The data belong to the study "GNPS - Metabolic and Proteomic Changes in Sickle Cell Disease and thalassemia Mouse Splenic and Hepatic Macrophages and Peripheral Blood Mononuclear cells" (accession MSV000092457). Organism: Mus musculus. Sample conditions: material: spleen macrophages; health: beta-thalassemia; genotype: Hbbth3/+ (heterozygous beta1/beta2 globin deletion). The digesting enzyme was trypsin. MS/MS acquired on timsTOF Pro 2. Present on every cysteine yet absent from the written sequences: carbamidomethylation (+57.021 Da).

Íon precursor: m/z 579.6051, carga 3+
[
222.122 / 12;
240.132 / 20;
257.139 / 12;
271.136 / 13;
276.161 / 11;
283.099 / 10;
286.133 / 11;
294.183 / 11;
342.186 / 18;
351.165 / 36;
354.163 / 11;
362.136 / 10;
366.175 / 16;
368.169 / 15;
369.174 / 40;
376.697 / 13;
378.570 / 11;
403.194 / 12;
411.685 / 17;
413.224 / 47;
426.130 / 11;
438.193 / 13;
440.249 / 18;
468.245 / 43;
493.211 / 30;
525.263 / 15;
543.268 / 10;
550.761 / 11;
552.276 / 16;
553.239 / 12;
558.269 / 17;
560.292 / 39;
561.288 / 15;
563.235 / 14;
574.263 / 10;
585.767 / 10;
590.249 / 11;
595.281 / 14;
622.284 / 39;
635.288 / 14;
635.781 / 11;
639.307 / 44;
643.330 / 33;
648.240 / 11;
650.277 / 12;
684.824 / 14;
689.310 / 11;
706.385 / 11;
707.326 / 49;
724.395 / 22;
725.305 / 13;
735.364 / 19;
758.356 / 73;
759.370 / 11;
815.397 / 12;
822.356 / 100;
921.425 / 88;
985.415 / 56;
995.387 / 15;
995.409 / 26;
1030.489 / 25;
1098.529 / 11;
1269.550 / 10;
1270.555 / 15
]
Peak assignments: 222.122: b2-H2O; 240.132: b2; 271.136: internal VGN; 276.161: y2; 351.165: b3-H2O; 354.163: y5(2+); 369.174: b3; 376.697: b7(2+); 411.685: y6(2+); 413.224: y3; 426.130: internal YDM[+15.9949]; 440.249: a4; 468.245: b4; 493.211: y7(2+); 525.263: b5; 543.268: y4-NH3; 558.269: parent-CH4SO(3+); 560.292: y4; 622.284: b6-NH3; 635.288: y10(2+); 639.307: b6; 643.330: y5-CH4SO; 684.824: y11(2+); 689.310: y5-H2O; 707.326: y5; 735.364: b7-NH3; 758.356: y6-CH4SO; 822.356: y6; 985.415: y7; 1030.489: b9; 1269.550: y10; 1270.555: y10 isotope
Likeliest peptide: [-18.0106]-EKEVGNLYDM[+15.9949]FHTR (prob. 0.70) / none of these (prob. 0.30)